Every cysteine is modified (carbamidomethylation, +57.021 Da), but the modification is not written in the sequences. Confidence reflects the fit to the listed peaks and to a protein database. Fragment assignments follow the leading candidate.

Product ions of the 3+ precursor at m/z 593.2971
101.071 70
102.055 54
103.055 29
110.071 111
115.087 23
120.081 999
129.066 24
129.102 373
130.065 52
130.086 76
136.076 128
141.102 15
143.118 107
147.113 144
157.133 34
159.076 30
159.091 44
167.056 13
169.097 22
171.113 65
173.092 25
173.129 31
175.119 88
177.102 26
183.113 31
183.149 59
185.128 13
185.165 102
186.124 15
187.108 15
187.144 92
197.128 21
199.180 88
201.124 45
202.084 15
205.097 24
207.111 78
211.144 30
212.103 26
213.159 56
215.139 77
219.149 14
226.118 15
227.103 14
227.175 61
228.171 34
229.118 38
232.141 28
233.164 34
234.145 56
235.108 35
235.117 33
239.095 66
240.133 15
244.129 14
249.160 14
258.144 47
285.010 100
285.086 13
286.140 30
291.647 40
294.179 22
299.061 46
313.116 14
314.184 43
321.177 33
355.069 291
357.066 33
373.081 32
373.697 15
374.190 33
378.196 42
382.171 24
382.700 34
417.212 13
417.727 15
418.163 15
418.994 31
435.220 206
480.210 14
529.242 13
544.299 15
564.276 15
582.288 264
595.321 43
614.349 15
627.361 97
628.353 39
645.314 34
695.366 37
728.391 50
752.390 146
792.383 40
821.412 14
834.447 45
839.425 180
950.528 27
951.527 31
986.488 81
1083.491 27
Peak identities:
  147.113 y1 +K
  234.145 y2 +S
  321.177 y3 +S
  378.196 y4 +G
  435.220 y5 +G
  582.288 y6 +F
  291.647 y6 2+
  695.366 y7 +L
  752.390 y8 +G
  839.425 y9 +S
  986.488 y10 +F
  228.171 b2 +VK
  645.314 b6
  792.383 b7 +F
  1083.491 b10 +FSG
  129.102 y1-H2O
  130.086 y1-NH3
  417.212 y5-H2O
  564.276 y6-H2O
  821.412 y9-H2O
  211.144 b2-NH3
  143.118 int GL-CO
  171.113 int GL
  177.102 int FG-CO
  205.097 int FG
  207.111 int SF-CO
  235.108 int SF
  240.133 int SGL-H2O
  258.144 int SGL
  120.081 F immonium
Match: VKNSQ[+0.9840]SFFSGLFGGSSK
Estimated probability: 50%
Next best: VKN[+0.9840]SQSFFSGLFGGSSK - 50%

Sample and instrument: The sample was prepared from Homo sapiens. Experimental condition: strain: primary erythroid progenitor (CFU-E) cells; material: whole cell lysate; clinical group: healthy donor; treatment: unstimulated, growth factor deprived; method: label-free LC-MS/MS, Q Exactive. Proteins were digested with trypsin. The technique used to fragment the peptides was HCD.